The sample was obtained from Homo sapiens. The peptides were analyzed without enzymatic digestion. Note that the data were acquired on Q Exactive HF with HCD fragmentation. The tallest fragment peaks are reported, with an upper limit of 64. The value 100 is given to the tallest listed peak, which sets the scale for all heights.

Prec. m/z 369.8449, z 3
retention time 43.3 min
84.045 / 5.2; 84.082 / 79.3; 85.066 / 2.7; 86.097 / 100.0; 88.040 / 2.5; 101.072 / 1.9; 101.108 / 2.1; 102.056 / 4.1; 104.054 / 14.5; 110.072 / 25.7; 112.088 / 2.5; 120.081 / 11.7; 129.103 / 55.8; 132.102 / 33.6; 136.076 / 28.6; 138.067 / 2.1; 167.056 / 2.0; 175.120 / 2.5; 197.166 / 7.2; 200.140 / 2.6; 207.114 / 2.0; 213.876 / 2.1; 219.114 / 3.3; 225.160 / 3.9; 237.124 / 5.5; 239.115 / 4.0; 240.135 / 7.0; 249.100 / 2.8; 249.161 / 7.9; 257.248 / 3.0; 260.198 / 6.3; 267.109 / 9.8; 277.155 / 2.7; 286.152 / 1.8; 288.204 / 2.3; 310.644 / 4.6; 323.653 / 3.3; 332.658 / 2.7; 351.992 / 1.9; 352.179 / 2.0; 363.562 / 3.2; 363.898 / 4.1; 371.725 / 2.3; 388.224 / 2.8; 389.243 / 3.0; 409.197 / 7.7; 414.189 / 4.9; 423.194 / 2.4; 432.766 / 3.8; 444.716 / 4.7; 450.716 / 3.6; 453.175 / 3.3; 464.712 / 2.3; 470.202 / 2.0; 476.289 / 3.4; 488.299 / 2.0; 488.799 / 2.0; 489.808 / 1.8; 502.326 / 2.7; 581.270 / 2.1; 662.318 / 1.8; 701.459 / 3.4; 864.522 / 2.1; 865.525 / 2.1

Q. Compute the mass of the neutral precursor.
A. It comes to 1106.513 Da, via (m/z − 1.00728) × 3.

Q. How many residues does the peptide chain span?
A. A total of 9 residues.

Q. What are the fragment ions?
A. 84.045 imm E-H2O, 84.082 imm K-NH3, 86.097 imm L/I, 88.040 imm D, 101.108 imm K, 102.056 imm E, 104.054 imm M, 110.072 imm H, 132.102 y1, 136.076 imm Y, 239.115 a2, 249.100 b2-H2O, 267.109 b2, 332.658 b6-H2O^2, 414.189 b7-H2O^2, 423.194 b7^2, 453.175 b4, 581.270 b5

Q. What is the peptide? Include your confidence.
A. HEADKTYML (98%)

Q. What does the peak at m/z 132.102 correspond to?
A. That's y1 at m/z 132.102, in other words the last residue (L), charge 1+.

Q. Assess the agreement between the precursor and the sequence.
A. Compared with the calculated m/z (369.8428), the error amounts to +5.6 ppm.

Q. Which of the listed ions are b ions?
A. b2, b4, b5 and b7.

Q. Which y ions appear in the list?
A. y1.